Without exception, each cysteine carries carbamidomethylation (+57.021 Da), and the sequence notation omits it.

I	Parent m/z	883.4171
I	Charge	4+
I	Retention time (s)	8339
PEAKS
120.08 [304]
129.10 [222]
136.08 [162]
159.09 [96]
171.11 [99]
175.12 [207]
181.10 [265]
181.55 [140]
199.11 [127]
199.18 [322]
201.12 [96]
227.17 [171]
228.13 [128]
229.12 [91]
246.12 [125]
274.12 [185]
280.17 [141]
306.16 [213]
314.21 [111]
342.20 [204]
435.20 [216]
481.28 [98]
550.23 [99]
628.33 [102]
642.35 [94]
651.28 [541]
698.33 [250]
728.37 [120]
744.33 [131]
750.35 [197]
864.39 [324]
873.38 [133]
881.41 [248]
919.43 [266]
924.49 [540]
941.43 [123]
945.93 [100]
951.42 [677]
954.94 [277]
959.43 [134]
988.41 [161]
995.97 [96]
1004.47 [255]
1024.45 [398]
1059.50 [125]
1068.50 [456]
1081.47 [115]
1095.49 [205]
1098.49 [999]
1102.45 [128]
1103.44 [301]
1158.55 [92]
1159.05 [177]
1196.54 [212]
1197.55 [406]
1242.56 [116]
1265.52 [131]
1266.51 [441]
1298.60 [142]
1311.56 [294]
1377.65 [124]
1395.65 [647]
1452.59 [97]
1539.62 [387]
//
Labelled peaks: immonium F = 120.08, immonium Y = 136.08, immonium W = 159.09, internal PT-CO = 171.11, y1 = 175.12, internal PT-H2O = 181.10, internal PT = 199.11, internal TV = 201.12, internal VQ = 228.13, y2 = 306.16, y3 = 435.20, b5-H2O = 481.28, y4 = 550.23, b6 = 628.33, y5 = 651.28, y12^2 = 698.33, y6 = 750.35, y7 = 864.39, b17^2 = 881.41, b18-H2O^2 = 945.93, y8 = 951.42, b18^2 = 954.94, b10 = 959.43, b19-NH3^2 = 995.97, b19^2 = 1004.47, b20-H2O^2 = 1059.50, b20^2 = 1068.50, y9-NH3 = 1081.47, y9 = 1098.49, b22-H2O^2 = 1158.55, b22-NH3^2 = 1159.05, y10 = 1197.55, b12 = 1242.56, y11 = 1298.60, y12-H2O = 1377.65, y12 = 1395.65
Putative peptide: EGAKLECGGGPWGNKGYFVQPTVFSNVTDEMR 99%
PTMs: only the fixed ones | Chemical formula: C155H232N42O49S2 | Share of listed intensity explained: 60% | Cleavages seen: 18 of 31 | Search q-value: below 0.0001 | Taxon: Homo sapiens | Neutral mass: 3529.639 Da

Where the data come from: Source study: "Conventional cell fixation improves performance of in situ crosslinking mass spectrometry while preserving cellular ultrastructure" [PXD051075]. Species listed for the study: Escherichia coli and Homo sapiens. Sample details: strain: A549; material: cells; treatment: no fixation; dose: 1 mM labeling reagent; time: 30 min labeling; medium: Ham's F-12K with 10% FBS. Proteins were proteolysed with trypsin. Instrument: Orbitrap Eclipse (fragmentation by HCD).